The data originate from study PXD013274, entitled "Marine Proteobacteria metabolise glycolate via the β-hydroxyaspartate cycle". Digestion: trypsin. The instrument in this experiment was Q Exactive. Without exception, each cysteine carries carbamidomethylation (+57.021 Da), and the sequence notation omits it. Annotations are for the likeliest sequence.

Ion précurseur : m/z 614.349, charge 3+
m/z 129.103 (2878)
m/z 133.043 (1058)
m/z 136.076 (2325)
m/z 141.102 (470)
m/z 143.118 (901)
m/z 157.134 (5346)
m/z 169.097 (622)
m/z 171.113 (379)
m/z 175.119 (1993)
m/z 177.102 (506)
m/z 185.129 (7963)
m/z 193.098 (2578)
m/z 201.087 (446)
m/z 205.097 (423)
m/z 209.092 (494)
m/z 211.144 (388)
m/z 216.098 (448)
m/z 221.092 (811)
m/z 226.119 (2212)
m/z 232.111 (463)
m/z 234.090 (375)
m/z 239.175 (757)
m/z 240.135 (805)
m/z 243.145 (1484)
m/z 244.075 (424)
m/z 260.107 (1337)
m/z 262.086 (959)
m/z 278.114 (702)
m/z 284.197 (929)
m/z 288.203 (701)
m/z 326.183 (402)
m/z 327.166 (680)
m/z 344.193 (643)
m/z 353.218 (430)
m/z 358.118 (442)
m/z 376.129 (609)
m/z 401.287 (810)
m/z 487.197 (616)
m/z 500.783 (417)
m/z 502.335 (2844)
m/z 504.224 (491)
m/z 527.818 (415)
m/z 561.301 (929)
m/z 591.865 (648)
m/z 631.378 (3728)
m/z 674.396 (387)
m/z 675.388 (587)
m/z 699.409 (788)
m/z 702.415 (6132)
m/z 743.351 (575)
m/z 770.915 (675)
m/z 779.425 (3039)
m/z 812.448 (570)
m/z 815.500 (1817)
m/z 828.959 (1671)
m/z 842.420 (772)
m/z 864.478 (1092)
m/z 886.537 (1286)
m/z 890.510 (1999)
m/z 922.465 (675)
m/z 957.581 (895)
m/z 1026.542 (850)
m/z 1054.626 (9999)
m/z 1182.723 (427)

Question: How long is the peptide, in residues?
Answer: Residues: 17.

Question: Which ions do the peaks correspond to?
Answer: 175.12 y1+, 288.20 y2+, 401.29 y3+, 502.34 y4+, 631.38 y5+, 702.42 y6+, 815.50 y7+, 886.54 y8+, 957.58 y9+, 1054.63 y10+, 527.82 y10++, 1182.72 y11+, 591.87 y11++, 699.41 y13++, 779.43 y14++, 828.96 y15++, 864.48 y16++, 185.13 b2+, 284.20 b3+, 1026.54 b10+, 770.92 y14-NH3++, 157.13 a2+, 141.10 int(PA-CO), 143.12 int(AV-CO), 169.10 int(PA), 171.11 int(AV), 201.09 int(AE), 216.10 int(TN), 232.11 int(VC-CO), 234.09 int(CT-CO), 240.14 int(PAA), 243.15 int(NK), 244.08 int(CT-H2O), 260.11 int(VC), 262.09 int(CT), 326.18 int(TNK-H2O), 344.19 int(TNK), 353.22 int(PAAL), 358.12 int(CTN-H2O), 376.13 int(CTN), 504.22 int(CTNK), 133.04 imm. C(cam)

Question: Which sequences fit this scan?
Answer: LAVCTNKPAALAETLLR [almost certain, 99%]

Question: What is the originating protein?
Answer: phosphoglycolate phosphatase (Pden_0617, A1AZN5), residues 111 to 127.

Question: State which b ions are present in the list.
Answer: b2, b3 and b10.

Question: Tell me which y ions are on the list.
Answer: y1, y2, y3, y4, y5, y6, y7, y8, y9, y10, y11, y13, y14, y15 and y16.

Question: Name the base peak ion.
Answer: That's y10+ at m/z 1054.626, in other words the last 10 residues (PAALAETLLR), charge 1+.